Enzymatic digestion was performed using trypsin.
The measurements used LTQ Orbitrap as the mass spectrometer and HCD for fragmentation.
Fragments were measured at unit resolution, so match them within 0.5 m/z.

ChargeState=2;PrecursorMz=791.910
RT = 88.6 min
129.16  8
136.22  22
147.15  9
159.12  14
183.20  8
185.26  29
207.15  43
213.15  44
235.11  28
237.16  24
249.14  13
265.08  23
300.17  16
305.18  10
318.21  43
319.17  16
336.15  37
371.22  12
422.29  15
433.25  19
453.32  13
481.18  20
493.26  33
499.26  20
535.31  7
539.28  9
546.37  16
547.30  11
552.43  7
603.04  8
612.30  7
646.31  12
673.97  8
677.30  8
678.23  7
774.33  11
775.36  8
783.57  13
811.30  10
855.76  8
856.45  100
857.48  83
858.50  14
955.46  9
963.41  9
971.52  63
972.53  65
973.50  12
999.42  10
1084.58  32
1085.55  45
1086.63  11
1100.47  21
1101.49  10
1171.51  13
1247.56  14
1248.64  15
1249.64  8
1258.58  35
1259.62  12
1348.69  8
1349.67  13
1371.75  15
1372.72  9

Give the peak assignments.
| m/z | ion |
|---|---|
| 147.15 | y1 +K |
| 305.18 | y3 +SA |
| 433.25 | y4 +Q |
| 546.37 | y5 +L |
| 856.45 | y8 +PNV |
| 971.52 | y9 +D |
| 1084.58 | y10 +I |
| 1247.56 | y11 +Y |
| 1348.69 | y12 +T |
| 235.11 | b2 +SF |
| 336.15 | b3 +T |
| 499.26 | b4 +Y |
| 612.30 | b5 +I |
| 129.16 | y1-H2O |
| 371.22 | y7-H2O++ |
| 318.21 | b3-H2O |
| 481.18 | b4-H2O |
| 207.15 | a2 |
| 136.22 | Imm-Y |

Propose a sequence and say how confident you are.
SFTYIDPNVLQSAK (almost certain)

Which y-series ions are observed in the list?
y1, y3, y4, y5, y8, y9, y10, y11 and y12.

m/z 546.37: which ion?
Ion y5 is the peak at m/z 546.37: the last 5 residues (LQSAK), charge 1+.

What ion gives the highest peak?
Peak at m/z 856.45, assigned y8: the last 8 residues (PNVLQSAK), charge 1+.

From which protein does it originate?
Uncharacterized protein LOC100101650 precursor (a2m3b, F1QIP9), residues 1059 to 1072.